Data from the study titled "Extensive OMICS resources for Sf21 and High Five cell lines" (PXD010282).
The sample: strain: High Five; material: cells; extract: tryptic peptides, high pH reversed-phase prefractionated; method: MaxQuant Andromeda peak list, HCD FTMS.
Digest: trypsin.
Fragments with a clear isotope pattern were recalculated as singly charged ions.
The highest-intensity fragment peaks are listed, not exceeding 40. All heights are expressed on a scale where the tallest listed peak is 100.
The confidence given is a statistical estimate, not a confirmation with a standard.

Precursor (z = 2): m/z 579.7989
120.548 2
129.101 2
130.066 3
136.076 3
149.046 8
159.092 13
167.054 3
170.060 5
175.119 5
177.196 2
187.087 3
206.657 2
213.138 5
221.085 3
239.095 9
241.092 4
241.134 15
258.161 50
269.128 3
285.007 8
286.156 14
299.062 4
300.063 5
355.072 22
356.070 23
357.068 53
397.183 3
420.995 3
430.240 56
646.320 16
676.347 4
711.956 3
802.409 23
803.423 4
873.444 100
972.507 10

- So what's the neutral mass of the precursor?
  (m/z − 1.00728) × 2 = 1157.583 Da.

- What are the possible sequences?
  WVAGVTDPSAR [99%]

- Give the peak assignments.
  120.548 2 ?
129.101 2 ?
130.066 3 ?
136.076 3 ?
149.046 8 ?
159.092 13 Imm-W
167.054 3 ?
170.060 5 ?
175.119 5 y1
177.196 2 ?
187.087 3 ?
206.657 2 ?
213.138 5 ?
221.085 3 ?
239.095 9 ?
241.092 4 ?
241.134 15 ?
258.161 50 a2
269.128 3 ?
285.007 8 ?
286.156 14 b2
299.062 4 ?
300.063 5 ?
355.072 22 ?
356.070 23 ?
357.068 53 ?
397.183 3 ?
420.995 3 ?
430.240 56 y4
646.320 16 y6
676.347 4 ?
711.956 3 ?
802.409 23 y8
803.423 4 ?
873.444 100 y9
972.507 10 y10

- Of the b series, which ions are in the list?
  b2.

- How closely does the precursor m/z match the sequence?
  The m/z calculates to 579.7987, so the error is +0.3 ppm.